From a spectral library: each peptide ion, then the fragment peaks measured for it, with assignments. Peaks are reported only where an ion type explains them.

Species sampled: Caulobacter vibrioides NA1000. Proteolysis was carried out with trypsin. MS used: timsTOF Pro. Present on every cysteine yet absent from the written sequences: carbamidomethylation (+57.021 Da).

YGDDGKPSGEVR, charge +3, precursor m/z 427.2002
257.161 1 y2-17
274.185 4 y2
288.081 1 internal GDD
313.666 1 y6-18^2+
322.672 5 y6^2+
336.120 4 b3
371.156 3 internal PSGE
460.250 4 y4
470.226 2 internal PSGEV
547.281 11 y5
558.766 5 y11^2+
559.267 5 y11^2+ isotope
626.318 2 y6-18
627.312 5 y6-17
644.337 100 y6
772.434 2 y7
829.443 4 y8
Posterior probability: 0.99

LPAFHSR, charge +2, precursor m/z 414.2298
262.146 4 y2
285.131 3 internal FH
316.163 2 internal PAF
356.170 4 internal AFH
381.194 4 y3-18
382.186 11 y3-17
399.208 16 y3
529.253 6 y4-17
546.276 75 y4
600.279 2 y5-17
617.316 100 y5
697.342 5 y6-17
714.366 82 y6
Posterior probability: 0.99

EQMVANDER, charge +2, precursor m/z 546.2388
240.097 12 b2-18
258.106 7 b2
304.162 11 y2
352.171 2 y6^2+
371.140 20 b3-18
389.151 7 b3
470.214 3 b4-18
472.717 3 y8-18^2+
515.228 3 y4-18
516.197 2 y4-17
533.231 31 y4
587.242 10 y5-17
604.266 100 y5
685.325 2 y6-18
703.338 58 y6
834.373 52 y7
945.416 2 y8-17
Posterior probability: 0.90